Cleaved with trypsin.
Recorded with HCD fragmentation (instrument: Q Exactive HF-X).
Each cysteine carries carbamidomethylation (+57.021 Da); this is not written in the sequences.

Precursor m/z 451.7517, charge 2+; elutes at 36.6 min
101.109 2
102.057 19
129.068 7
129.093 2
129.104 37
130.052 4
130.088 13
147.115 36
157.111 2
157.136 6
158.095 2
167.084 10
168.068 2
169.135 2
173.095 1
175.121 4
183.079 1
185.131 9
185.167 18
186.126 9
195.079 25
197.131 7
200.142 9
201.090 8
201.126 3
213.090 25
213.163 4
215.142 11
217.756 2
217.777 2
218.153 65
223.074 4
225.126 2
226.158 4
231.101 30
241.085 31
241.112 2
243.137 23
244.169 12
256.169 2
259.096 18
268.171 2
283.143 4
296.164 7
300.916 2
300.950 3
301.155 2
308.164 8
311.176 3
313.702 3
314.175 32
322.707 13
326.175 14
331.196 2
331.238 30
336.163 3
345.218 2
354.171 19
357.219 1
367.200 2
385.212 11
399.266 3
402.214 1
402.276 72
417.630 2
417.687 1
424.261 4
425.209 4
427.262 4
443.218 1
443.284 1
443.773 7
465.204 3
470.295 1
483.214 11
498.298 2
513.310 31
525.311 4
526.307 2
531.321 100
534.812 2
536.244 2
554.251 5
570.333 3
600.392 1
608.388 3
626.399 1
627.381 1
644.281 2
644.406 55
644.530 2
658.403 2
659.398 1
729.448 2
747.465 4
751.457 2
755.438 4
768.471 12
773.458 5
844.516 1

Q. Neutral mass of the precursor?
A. Neutral mass: 901.489 Da; formula: (m/z − 1.00728) × 2.

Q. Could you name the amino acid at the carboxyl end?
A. Residue: lysine (K).

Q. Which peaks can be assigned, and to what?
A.
  101.109 immonium K
  102.057 a1
  129.104 y1-H2O
  130.088 y1-NH3
  147.115 y1
  157.136 int. AL-CO
  173.095 int. EA-CO
  183.079 int. EA-H2O
  185.131 int. AL
  200.142 y2-H2O
  201.090 int. EA
  201.126 y2-NH3
  215.142 int. EI-CO
  218.153 y2
  225.126 int. EI-H2O
  231.101 a2
  241.085 b2-H2O
  243.137 int. EI
  256.169 int. ALA
  259.096 b2
  296.164 int. IEA-H2O
  313.702 y6-H2O^2
  314.175 int. IEA
  322.707 y6^2
  331.238 y3
  354.171 b3-H2O
  385.212 int. EALA
  402.276 y4
  427.262 int. IEAL
  443.218 int. EIEA
  483.214 b4-H2O
  513.310 y5-H2O
  531.321 y5
  554.251 b5-H2O
  626.399 y6-H2O
  627.381 y6-NH3
  644.406 y6
  755.438 y7-H2O
  773.458 y7

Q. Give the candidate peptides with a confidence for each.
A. EEIEALAK
Certainty: 99%

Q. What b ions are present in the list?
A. b2.

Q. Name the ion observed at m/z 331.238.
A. That peak, m/z 331.238, is y3: the last 3 residues (LAK), charge 1+.

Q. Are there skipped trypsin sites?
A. None present.